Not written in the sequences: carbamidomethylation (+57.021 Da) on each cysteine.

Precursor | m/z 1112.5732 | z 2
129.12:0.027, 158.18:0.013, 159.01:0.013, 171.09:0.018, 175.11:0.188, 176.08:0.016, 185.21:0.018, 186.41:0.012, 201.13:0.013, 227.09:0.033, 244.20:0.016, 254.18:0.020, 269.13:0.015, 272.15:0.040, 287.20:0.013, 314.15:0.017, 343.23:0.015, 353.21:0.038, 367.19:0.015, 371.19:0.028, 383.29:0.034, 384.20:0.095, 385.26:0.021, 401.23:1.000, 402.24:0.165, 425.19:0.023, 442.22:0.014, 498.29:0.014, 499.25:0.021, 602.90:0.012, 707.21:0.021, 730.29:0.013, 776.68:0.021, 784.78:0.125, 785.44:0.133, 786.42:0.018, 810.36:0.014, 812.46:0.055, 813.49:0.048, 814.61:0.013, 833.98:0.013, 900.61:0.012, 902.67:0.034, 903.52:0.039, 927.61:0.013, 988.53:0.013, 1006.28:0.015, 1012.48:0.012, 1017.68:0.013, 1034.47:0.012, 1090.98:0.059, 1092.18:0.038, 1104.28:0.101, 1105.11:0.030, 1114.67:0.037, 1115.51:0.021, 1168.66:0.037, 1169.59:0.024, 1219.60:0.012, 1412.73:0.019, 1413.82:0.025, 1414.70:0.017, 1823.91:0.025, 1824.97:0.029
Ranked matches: {"GITVLGDRPPMVSVTNADPER": "fairly high, 90%"}
Mass error: +0.0 ppm | Share of listed intensity explained: 66% | Bond coverage: 7 of 20 | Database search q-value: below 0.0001 | Protein match: Fatty acid synthase (MSMEI_4637, I7GCU8) | Position in protein: 197-217 | Order not shown by the fragments: G1-I2, L5-D7, P9-D18, P19-E20
Peaks accounted for: {"b2": 171.09, "y1": 175.11, "a3": 244.20, "b3-H2O": 254.18, "b3": 272.15, "b4-H2O": 353.21, "b4": 371.19, "y3-H2O": 383.29, "y3-NH3": 384.20, "y3-NH3 isotope": 385.26, "y3": 401.23, "y3 isotope": 402.24, "y4-NH3": 499.25, "y14++": 784.78, "b8": 812.46, "p-NH3++": 1104.28, "b18": 1823.91, "b18 isotope": 1824.97}

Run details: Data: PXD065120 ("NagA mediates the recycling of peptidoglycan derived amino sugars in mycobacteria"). The sample was obtained from Mycolicibacterium smegmatis. Sample details: material: whole cells; medium: Middlebrook 7H9; time: mid-exponential phase (OD600 0.8); genotype: nagA deletion mutant. Protease for the digest: trypsin. Recorded on Orbitrap Fusion. Fragment tolerance: 0.5 m/z.